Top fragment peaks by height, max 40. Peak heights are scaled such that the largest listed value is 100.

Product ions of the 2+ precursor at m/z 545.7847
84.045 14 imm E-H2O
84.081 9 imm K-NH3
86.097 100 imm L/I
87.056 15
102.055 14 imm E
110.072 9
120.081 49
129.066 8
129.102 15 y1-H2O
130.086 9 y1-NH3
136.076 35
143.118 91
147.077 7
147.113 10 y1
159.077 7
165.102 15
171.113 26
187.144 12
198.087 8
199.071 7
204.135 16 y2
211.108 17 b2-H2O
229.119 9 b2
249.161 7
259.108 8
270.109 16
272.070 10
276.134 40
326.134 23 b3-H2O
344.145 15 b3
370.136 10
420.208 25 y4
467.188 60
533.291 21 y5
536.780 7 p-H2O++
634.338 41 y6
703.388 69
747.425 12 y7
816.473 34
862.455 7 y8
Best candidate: (fo)-VTDLTLSEGK (prob. 80%); alternatively VT(fo)DLTLSEGK (prob. 5%)
Positional isomers that this scan does not fully resolve.
Source protein: Hypothetical lipoprotein (Fjoh_0405, A5FMX3)

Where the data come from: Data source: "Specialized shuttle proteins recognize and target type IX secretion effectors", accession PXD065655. Organism(s): Flavobacterium johnsoniae. Sample conditions: strain: CJ1827 (streptomycin-resistant derivative of ATCC 17061); material: cell lysate; medium: Casitone Yeast Extract (CYE); extract: anti-GFP co-immunoprecipitation after DSSO cross-linking. Proteins were proteolysed with trypsin. Spectra from Q Exactive Plus. These are deconvoluted peaks, so an ion of higher charge, the precursor included, can appear at its 1+ m/z.